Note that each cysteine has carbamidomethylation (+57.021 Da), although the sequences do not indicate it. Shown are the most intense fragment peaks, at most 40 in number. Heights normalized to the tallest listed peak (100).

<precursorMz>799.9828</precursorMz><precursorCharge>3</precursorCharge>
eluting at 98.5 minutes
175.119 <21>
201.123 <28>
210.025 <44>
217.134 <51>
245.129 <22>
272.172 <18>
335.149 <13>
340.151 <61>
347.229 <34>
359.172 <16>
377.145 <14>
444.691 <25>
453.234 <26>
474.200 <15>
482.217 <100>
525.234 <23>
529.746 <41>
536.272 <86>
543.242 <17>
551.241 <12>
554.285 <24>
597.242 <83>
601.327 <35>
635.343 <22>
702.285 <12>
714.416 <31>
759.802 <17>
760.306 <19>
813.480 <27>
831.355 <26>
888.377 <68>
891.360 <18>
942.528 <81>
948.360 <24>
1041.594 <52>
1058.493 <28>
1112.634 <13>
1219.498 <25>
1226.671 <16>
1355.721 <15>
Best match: GSDPFNDFDDDDGLGPHN[Deamidated]FCR
Confidence in the match: very likely
Elemental formula: C101H136N28O39S
Precursor error: +1.1 ppm
Share of listed intensity explained: 38%
Cleavages seen: 9 of 20
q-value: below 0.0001
Measured neutral mass: 2396.927 Da
Order not fixed by the main ion series: G1-F8, G13-L14, P16-H17
Marked peaks: [(175.119, "y1"), (335.149, "y2"), (359.172, "int. PFN"), (377.145, "int. FND"), (444.691, "y7²⁺"), (474.200, "int. DPFN"), (482.217, "y3"), (529.746, "y9²⁺"), (597.242, "y4"), (702.285, "y12²⁺"), (759.802, "y13²⁺"), (760.306, "y13²⁺ iso1"), (831.355, "y6"), (888.377, "y7"), (1058.493, "y9")]

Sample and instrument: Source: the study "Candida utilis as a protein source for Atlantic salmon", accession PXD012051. The biological source of the sample is Salmo salar. Sample conditions: material: blood plasma. Cleaved with trypsin. What were the spectra measured on? Q Exactive.